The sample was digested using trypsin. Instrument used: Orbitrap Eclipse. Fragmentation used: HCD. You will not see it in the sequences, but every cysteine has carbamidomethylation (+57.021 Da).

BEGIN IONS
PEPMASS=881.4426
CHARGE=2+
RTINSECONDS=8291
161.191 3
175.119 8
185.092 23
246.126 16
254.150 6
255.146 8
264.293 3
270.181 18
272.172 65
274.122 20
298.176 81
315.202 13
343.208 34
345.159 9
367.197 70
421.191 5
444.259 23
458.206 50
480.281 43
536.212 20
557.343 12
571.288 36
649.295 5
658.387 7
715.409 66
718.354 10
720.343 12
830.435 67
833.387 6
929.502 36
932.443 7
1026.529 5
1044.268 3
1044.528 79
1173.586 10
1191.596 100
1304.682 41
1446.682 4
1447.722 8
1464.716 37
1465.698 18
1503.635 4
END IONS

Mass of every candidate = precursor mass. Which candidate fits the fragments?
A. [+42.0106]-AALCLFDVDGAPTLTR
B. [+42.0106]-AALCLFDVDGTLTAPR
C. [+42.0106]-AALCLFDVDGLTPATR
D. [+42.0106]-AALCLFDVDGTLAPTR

B
b and y ion matches: 16 for A, 20 for B, 17 for C and 18 for D.

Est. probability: 99%
Peaks accounted for: 175.119: y1, 185.092: b2, 246.126: int LC-CO, 255.146: y2-NH3, 270.181: a3, 272.172: y2, 274.122: int LC, 298.176: b3, 343.208: y3, 345.159: int ALC, 421.191: int CLF, 444.259: y4, 458.206: b4, 536.212: int CLFD, 557.343: y5, 571.288: b5, 658.387: y6, 715.409: y7, 718.354: b6, 830.435: y8, 833.387: b7, 929.502: y9, 932.443: b8, 1026.529: y10-H2O, 1044.528: y10, 1173.586: y11-H2O, 1191.596: y11, 1304.682: y12, 1464.716: y13